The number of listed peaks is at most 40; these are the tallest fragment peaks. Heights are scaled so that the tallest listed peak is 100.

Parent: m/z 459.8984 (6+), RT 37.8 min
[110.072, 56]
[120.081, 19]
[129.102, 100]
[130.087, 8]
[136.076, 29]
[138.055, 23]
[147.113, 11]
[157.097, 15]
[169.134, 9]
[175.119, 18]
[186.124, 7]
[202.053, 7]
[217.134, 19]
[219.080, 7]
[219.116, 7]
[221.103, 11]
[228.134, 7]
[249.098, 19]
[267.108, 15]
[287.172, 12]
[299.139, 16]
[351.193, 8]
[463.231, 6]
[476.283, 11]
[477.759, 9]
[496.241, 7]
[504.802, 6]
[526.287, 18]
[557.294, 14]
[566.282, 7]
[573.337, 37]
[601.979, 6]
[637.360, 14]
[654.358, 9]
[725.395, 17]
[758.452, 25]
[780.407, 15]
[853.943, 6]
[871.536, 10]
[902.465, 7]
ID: GVAM[+15.9949]NPVEHPFGGGN[+0.9840]HQHIGKPSTIR (leaning)
Precursor neutral mass: 2753.347 Da
Matched peaks:
mz,ion
110.072,H immonium
120.081,F immonium
129.102,a2
157.097,b2
175.119,y1
186.124,y3-H2O++
219.080,int AM[+15.9949]
228.134,b3
249.098,int EH-H2O
267.108,int EH
287.172,y5++
463.231,int PVEH
476.283,y4
504.802,y9++
573.337,y5
601.979,y17+++
637.360,y11++
758.452,y7
780.407,y15++
853.943,y16++
871.536,y8
902.465,y17++

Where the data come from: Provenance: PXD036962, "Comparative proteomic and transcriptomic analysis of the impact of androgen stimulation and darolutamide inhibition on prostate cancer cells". The biological material was derived from Homo sapiens. Sample conditions: strain: VCaP; material: prostate cancer cell line. The protein sample was treated with trypsin for digestion. The instrument in this experiment was Q Exactive Plus; ions were fragmented by HCD.